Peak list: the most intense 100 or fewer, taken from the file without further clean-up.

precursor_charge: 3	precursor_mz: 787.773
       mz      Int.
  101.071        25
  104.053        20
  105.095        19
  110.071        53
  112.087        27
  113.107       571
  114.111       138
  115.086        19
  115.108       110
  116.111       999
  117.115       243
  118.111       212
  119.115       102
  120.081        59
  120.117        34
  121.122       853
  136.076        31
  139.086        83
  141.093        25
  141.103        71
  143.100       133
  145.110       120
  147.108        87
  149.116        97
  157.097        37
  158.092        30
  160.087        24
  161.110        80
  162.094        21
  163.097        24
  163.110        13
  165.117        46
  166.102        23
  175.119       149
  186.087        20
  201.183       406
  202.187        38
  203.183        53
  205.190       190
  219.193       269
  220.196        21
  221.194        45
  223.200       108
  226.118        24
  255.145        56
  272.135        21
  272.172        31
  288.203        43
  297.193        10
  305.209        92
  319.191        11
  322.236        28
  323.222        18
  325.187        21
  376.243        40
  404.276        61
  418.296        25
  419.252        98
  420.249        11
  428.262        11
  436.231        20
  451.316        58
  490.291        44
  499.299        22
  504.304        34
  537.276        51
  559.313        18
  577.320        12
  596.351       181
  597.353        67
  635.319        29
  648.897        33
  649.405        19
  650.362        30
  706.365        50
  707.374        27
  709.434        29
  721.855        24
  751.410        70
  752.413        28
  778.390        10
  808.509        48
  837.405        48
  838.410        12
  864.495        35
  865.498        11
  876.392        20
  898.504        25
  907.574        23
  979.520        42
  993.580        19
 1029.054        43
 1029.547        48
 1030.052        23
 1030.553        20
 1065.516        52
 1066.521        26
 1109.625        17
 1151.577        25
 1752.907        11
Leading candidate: [iTRAQ8plex]-NASEMIDK[iTRAQ8plex]LTLTFNR, 0.99
Modifications: an iTRAQ 8-plex tag on the N-terminus and an iTRAQ 8-plex tag on K8
Chemical formula: C89[13C]14H173N27[15N]2O31S
Theoretical neutral mass: 2360.2983 Da
Share of listed intensity explained: 54%
Bonds covered: 12 of 14
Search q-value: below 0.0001
Source protein: ATP synthase subunit gamma (A0A3Q1FEA9)
Location: 259-273
Protein's organism: Acanthochromis polyacanthus
Order not shown by the fragments: I6-D7, F13-N14
Marked peaks:
y1: 175.119
y3: 436.231
y4: 537.276
y5: 650.362
y6: 751.410
y7: 864.495
y8++: 648.897
b1: 419.252
b2: 490.291
b3: 577.320
b4: 706.365
b5: 837.405
b7: 1065.516
y1-NH3: 158.092
y2-NH3: 272.135
b3-H2O: 559.313
immonium M: 104.053
immonium R-NH3: 112.087
reporter ion: 113.107
reporter ion: 114.111
reporter ion: 115.108
reporter ion: 116.111
reporter ion: 117.115
reporter ion: 118.111
reporter ion: 119.115
reporter ion: 120.117
reporter ion: 121.122
b4 isotope: 707.374
y6 isotope: 752.413
b5 isotope: 838.410
y7 isotope: 865.498
b7 isotope: 1066.521

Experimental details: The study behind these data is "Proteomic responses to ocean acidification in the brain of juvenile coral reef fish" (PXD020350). The biological source of the sample is Acanthochromis polyacanthus. Recorded for this sample: material: whole brain; time: juvenile, 5 weeks old; extract: protein, tryptic peptides, SCX fractionated; mixed channels: control and elevated CO2 (short-term, long-term, inter-generational) for sensitive and tolerant parental phenotypes. The peptides result from digestion with trypsin. For these measurements the instrument was Q Exactive HF.